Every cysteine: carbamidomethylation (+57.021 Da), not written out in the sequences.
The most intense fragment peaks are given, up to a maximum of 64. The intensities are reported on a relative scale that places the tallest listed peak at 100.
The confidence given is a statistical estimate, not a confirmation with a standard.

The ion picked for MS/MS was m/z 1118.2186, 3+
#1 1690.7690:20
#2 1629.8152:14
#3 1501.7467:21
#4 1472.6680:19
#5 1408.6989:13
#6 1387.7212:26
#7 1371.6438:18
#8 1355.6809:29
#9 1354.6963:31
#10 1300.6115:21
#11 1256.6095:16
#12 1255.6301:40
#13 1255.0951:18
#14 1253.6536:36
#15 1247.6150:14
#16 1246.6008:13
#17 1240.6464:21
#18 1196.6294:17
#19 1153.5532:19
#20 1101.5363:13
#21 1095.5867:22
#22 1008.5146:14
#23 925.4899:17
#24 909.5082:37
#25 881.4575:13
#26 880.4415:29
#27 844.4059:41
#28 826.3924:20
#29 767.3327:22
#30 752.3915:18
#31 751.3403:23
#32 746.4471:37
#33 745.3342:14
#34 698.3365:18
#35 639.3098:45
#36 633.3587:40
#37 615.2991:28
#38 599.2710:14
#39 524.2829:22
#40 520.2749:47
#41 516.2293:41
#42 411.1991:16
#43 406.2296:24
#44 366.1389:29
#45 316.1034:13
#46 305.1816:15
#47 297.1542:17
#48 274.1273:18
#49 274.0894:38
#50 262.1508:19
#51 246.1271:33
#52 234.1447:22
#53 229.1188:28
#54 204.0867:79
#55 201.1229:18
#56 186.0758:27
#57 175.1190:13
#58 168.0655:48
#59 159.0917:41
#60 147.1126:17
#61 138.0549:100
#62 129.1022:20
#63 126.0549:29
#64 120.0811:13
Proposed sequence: VEATDVTQPAQNIDIQQM(ox)TGTWYLLNTASK [near certain, 99%]
Formula: C145H230N38O51S
Explained intensity: 45%
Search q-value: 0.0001
Order taken from the database: V1-E2, A3-D5, T7-Q8, P9-Q16
Fragment assignments: 147.1126: y1; 234.1447: y2; 305.1816: y3; 406.2296: y4; 520.2749: y5; 633.3587: y6; 746.4471: y7; 909.5082: y8; 1095.5867: y9; 1196.6294: y10; 1253.6536: y11; 1354.6963: y12; 1501.7467: y13; 1629.8152: y14; 229.1188: b2; 516.2293: b5; 615.2991: b6; 844.4059: b8; 129.1022: y1-18; 1246.6008: y22-17^2; 698.3365: b7-18; 826.3924: b8-18; 201.1229: a2; 297.1542: internal QPA; 411.1991: internal PAQN; 524.2829: internal PAQNI; 639.3098: internal PAQNID; 159.0917: imm(W)

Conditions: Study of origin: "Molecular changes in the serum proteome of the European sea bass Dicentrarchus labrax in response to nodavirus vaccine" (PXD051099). The sample material stems from Dicentrarchus labrax. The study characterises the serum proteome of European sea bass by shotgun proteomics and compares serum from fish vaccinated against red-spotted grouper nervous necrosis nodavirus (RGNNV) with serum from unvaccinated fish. The sample: material: blood serum. Protease for the digest: trypsin. Instrument: Orbitrap Exploris 480.